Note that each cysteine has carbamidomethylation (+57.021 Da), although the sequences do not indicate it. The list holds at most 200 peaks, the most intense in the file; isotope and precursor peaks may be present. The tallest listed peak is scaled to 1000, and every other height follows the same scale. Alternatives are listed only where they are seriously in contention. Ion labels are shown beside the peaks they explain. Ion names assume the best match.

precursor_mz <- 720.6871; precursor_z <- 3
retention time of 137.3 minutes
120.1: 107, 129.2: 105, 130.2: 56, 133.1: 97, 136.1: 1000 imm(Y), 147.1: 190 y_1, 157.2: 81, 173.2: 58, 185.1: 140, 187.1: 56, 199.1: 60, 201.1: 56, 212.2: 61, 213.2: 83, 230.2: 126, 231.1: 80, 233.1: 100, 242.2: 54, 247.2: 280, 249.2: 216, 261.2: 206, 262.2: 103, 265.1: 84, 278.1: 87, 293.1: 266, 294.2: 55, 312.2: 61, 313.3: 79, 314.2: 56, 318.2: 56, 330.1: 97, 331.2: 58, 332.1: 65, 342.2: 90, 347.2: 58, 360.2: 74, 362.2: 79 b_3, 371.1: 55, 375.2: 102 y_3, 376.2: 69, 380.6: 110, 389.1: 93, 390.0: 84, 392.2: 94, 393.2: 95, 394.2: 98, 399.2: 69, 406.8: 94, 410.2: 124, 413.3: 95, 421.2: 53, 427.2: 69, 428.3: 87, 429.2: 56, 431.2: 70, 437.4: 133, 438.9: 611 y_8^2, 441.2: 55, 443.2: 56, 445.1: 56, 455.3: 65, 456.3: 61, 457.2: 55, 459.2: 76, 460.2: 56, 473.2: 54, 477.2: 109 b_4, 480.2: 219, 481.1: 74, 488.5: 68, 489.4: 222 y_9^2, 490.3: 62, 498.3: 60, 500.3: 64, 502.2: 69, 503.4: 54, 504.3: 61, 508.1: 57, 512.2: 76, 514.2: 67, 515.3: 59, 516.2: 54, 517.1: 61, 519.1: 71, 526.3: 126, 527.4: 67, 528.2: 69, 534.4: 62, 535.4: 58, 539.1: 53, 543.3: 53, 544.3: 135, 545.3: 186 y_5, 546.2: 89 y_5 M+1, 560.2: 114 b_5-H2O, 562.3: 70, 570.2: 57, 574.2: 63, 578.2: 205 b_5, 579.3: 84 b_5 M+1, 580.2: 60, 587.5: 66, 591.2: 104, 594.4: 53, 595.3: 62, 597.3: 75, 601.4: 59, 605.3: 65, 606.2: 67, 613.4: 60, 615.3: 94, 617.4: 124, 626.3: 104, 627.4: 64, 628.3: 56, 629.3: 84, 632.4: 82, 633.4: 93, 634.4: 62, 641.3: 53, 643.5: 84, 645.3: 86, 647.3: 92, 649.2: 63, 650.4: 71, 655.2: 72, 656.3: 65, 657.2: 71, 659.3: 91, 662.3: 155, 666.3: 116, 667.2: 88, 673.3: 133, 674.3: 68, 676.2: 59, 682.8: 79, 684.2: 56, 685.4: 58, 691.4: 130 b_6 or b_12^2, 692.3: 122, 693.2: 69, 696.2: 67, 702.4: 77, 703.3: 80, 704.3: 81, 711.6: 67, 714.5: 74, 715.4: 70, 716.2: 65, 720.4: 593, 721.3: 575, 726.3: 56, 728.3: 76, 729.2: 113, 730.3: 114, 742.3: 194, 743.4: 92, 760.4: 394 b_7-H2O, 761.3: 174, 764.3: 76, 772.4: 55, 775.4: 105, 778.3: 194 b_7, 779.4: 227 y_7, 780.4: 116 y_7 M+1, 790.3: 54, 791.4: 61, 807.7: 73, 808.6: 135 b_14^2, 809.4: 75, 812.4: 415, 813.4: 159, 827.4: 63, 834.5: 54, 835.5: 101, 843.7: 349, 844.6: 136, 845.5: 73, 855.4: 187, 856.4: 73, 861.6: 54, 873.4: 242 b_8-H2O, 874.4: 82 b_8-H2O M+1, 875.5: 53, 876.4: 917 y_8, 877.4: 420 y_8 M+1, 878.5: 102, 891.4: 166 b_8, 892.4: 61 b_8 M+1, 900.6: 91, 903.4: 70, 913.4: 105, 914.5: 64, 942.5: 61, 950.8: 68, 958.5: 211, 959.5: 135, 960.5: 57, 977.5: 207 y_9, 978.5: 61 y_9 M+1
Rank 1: M[Oxidation]TLDTLSIYETPSM[Oxidation]GLLDK [99%]
Mods: oxidation on M1 and oxidation on M14
Chemical formula: C93H154N20O34S2
Monoisotopic mass: 2159.0378 Da
Share of listed intensity explained: 28%
Bond coverage: 11 of 18
Neutral mass: 2159.039 Da

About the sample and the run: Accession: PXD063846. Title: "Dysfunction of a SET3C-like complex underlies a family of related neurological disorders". The sample was prepared from Mus musculus. The sample was digested using trypsin. Peptide fragmentation: HCD. The fragment scans are low resolution (about ±0.5 m/z).